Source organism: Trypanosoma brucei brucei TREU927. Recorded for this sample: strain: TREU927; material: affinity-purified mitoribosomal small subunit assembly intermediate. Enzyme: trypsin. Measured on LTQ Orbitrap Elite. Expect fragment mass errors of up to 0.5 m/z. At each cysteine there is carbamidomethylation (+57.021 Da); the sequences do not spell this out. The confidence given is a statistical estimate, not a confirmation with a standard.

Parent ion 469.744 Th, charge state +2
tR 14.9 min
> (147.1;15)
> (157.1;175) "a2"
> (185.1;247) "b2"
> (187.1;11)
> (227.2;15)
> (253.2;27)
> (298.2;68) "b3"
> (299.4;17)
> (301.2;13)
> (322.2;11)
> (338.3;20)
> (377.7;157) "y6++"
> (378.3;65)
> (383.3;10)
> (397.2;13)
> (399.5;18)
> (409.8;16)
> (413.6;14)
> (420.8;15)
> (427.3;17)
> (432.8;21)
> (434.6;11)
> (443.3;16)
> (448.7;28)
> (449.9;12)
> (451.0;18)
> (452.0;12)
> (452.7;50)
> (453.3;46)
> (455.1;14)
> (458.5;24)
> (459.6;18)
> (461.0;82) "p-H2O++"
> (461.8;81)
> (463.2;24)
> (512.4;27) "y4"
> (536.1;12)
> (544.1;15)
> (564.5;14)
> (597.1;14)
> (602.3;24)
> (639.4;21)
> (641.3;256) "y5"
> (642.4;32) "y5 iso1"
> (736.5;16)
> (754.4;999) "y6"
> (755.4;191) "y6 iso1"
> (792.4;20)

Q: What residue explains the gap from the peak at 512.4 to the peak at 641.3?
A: Subtraction gives 128.9, which matches the residue mass of glutamate (E) (129.0).

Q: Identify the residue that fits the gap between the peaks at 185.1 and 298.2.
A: Delta = 113.1; match: leucine or isoleucine (L/I) (residue mass 113.1).

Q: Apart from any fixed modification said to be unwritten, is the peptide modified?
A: The answer is no.

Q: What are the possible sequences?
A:
- AIIEDYSK (prob. 99%)

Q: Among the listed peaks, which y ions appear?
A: y4, y5 and y6.